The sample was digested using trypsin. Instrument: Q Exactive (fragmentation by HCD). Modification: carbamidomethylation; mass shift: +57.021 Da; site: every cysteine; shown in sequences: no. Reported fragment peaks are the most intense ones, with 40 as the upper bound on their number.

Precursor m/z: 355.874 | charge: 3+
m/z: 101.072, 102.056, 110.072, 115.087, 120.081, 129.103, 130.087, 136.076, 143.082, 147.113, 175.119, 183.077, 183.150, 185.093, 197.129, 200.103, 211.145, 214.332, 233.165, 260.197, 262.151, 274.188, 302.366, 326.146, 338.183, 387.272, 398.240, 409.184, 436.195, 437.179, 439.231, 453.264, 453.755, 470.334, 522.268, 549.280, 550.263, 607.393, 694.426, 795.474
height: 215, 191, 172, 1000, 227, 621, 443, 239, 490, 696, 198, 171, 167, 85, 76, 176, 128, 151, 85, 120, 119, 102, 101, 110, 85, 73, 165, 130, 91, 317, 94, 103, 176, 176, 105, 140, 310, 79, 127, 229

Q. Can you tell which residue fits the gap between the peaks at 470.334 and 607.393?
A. That is a gap of 137.059, so it matches histidine (H) (residue mass 137.059).

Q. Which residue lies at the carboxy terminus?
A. Lysine [K].

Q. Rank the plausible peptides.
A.
1. AAQTSHLPLK - 99%

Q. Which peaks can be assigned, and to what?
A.
imm(Q) 101.07
imm(H) 110.07
a2 115.09
y1-H2O 129.10
y1-NH3 130.09
b2 143.08
y1 147.11
int(LP-CO) 183.15
int(AQ) 200.10
int(LP) 211.15
y2 260.20
int(TSH) 326.15
int(SHL) 338.18
y7++ 398.24
int(TSHL) 439.23
y8-H2O++ 453.26
y8-NH3++ 453.76
y4 470.33
y5 607.39
y6 694.43
y7 795.47

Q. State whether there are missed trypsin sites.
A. No missed cleavages.

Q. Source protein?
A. Protein translocase subunit SecY (secY, A0A2S6FBB3), residues 256 to 265.

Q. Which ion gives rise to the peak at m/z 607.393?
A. The signal at m/z 607.393 corresponds to y5, namely the last 5 residues (HLPLK), charge 1+.